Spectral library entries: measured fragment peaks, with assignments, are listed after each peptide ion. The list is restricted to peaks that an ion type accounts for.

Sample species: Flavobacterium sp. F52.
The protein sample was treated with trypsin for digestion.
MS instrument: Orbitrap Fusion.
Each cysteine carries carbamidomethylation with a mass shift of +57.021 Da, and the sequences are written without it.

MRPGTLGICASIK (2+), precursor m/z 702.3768
m/z = 288.148 I = 35 ann = b2
m/z = 418.269 I = 31 ann = y4
m/z = 493.751 I = 25 ann = b9++
m/z = 558.807 I = 37 ann = y11++
m/z = 563.777 I = 75 ann = b11-H2O++
m/z = 629.328 I = 39 ann = b12++
m/z = 693.865 I = 100 ann = parent-NH3++
m/z = 713.381 I = 32 ann = b7
m/z = 826.460 I = 29 ann = b8
m/z = 945.496 I = 23 ann = y9-NH3
m/z = 1116.589 I = 22 ann = y11
m/z = 1144.556 I = 57 ann = b11
Conf.: firm, 99%

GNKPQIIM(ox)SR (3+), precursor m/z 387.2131
m/z = 339.202 I = 11 ann = int PQI
m/z = 345.188 I = 55 ann = y3-CH4SO
m/z = 379.204 I = 10 ann = b4-H2O
m/z = 397.221 I = 14 ann = b4
m/z = 398.738 I = 9 ann = y7-CH4SO++
m/z = 409.185 I = 59 ann = y3
m/z = 422.224 I = 10 ann = y7-NH3++
m/z = 430.735 I = 11 ann = y7++
m/z = 458.271 I = 100 ann = y4-CH4SO
m/z = 468.254 I = 10 ann = int NKPQ
m/z = 494.784 I = 18 ann = y8++
m/z = 508.251 I = 27 ann = b5-NH3
m/z = 522.268 I = 51 ann = y4
m/z = 525.276 I = 43 ann = b5
m/z = 621.335 I = 17 ann = b6-NH3
m/z = 635.358 I = 13 ann = y5
m/z = 638.359 I = 21 ann = b6
m/z = 699.417 I = 9 ann = y6-CH4SO
m/z = 796.463 I = 15 ann = y7-CH4SO
Conf.: firm, 99%

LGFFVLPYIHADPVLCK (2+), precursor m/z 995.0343
m/z = 307.142 I = 16 ann = y2
m/z = 318.180 I = 48 ann = b3
m/z = 437.254 I = 16 ann = a4
m/z = 447.248 I = 11 ann = b4-H2O
m/z = 465.250 I = 26 ann = b4
m/z = 564.318 I = 100 ann = b5
m/z = 616.347 I = 45 ann = y5
m/z = 649.404 I = 33 ann = a6
m/z = 677.404 I = 51 ann = b6
m/z = 762.930 I = 21 ann = y13++
m/z = 937.517 I = 13 ann = b8
m/z = 939.482 I = 14 ann = y8
m/z = 1312.684 I = 17 ann = y11
m/z = 1313.690 I = 17 ann = y11 isotope
Conf.: firm, 99%

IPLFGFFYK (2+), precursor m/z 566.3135
m/z = 352.164 I = 6 ann = int FGF
m/z = 358.210 I = 2 ann = int PLF
m/z = 415.233 I = 4 ann = int PLFG
m/z = 457.243 I = 10 ann = y3
m/z = 509.772 I = 91 ann = y8++
m/z = 515.230 I = 2 ann = int GFFY
m/z = 562.305 I = 8 ann = int PLFGF
m/z = 604.310 I = 8 ann = y4
m/z = 661.332 I = 22 ann = y5
m/z = 709.366 I = 12 ann = int PLFGFF
m/z = 808.399 I = 100 ann = y6
m/z = 921.483 I = 53 ann = y7
m/z = 1018.538 I = 37 ann = y8
Conf.: good, 90%
Next best: IPIFGFFYK, speculative, 5%

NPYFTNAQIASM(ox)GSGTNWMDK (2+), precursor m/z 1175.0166
m/z = 375.163 I = 30 ann = b3
m/z = 393.179 I = 29 ann = y3
m/z = 505.208 I = 14 ann = b4-NH3
m/z = 522.237 I = 43 ann = b4
m/z = 579.252 I = 11 ann = y4
m/z = 606.256 I = 18 ann = b5-NH3
m/z = 623.282 I = 27 ann = b5
m/z = 693.315 I = 15 ann = y5
m/z = 719.321 I = 16 ann = b6-H2O
m/z = 720.300 I = 10 ann = b6-NH3
m/z = 737.335 I = 16 ann = b6
m/z = 808.364 I = 11 ann = b7
m/z = 936.420 I = 26 ann = b8
m/z = 938.404 I = 10 ann = y8
m/z = 995.419 I = 20 ann = y9
m/z = 996.426 I = 21 ann = y9 isotope
m/z = 1049.500 I = 33 ann = b9
m/z = 1117.989 I = 11 ann = y20++
m/z = 1120.534 I = 26 ann = b10
m/z = 1166.010 I = 23 ann = parent-H2O++
m/z = 1166.502 I = 100 ann = parent-NH3++
m/z = 1300.541 I = 15 ann = y12
Conf.: firm, 99%